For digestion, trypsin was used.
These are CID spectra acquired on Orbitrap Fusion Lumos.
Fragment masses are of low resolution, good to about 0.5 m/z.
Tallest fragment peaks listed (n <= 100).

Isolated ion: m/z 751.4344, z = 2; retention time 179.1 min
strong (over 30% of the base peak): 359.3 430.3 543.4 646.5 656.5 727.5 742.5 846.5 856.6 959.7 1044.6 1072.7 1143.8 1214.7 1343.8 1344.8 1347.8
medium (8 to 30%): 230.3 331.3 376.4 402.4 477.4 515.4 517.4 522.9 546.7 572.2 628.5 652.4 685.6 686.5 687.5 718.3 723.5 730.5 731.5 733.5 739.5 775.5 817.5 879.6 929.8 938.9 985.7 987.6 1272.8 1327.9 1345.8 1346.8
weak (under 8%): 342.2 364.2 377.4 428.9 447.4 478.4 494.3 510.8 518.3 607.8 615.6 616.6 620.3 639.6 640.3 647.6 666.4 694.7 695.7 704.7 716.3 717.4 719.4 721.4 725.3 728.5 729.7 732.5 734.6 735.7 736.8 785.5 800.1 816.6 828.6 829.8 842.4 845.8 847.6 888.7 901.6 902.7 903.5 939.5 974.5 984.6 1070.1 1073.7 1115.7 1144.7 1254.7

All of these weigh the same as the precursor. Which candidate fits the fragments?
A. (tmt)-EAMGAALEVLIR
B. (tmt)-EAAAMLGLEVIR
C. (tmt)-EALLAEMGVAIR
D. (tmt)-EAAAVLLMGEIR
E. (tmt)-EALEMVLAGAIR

Pick C, (tmt)-EALLAEMGVAIR. Matches among the b and y ions: 8 for A, 10 for B, 18 for C, 8 for D and 10 for E.

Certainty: 0.99
Identified fragments: 646.5 -> y6; 775.5 -> y7; 846.5 -> y8; 959.7 -> y9; 1072.7 -> y10; 1143.8 -> y11; 430.3 -> b2; 543.4 -> b3; 656.5 -> b4; 727.5 -> b5; 856.6 -> b6; 987.6 -> b7; 1044.6 -> b8; 1214.7 -> b10; 1327.9 -> b11; 342.2 -> y3-17; 331.3 -> a1; 402.4 -> a2; 628.5 -> a4; 1115.7 -> a9; 359.3 -> y3 or b1; 515.4 -> y5 or a3; 742.5 -> parent-18^2+; 647.6 -> y6 isotope; 728.5 -> b5 isotope; 847.6 -> y8 isotope; 1073.7 -> y10 isotope; 1144.7 -> y11 isotope